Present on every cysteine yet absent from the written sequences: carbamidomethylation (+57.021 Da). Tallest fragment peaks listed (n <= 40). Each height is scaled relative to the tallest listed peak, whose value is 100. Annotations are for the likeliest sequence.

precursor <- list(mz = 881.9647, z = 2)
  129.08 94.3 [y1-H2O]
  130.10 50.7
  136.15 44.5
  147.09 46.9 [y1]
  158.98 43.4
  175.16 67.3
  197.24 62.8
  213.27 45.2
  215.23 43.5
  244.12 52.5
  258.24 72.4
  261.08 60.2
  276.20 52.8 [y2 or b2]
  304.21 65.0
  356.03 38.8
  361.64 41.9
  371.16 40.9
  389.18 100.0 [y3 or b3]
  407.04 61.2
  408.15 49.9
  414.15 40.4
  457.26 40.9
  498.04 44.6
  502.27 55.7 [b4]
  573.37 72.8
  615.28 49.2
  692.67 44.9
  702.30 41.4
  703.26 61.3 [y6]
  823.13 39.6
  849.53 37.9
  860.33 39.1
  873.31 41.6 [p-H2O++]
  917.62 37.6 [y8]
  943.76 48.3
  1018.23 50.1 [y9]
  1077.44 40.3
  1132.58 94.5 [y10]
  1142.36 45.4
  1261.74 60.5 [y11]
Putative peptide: KFLLENTDVANEIEK - 0.99
Modifications: none
Elemental formula: C78H127N19O27
Calculated monoisotopic mass: 1761.9149 Da
From protein: Protein RecA (recA, Q59560)
Protein positions: 309-323
Measured neutral mass: 1761.915 Da

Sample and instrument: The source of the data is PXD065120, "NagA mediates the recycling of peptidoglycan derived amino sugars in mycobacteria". The sample analysed here came from Mycolicibacterium smegmatis. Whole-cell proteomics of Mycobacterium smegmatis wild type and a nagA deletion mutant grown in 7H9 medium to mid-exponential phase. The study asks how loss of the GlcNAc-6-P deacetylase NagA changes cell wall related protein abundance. The proteins had been digested by trypsin. Spectra from Orbitrap Fusion. Fragments were measured at unit resolution, so match them within 0.5 m/z.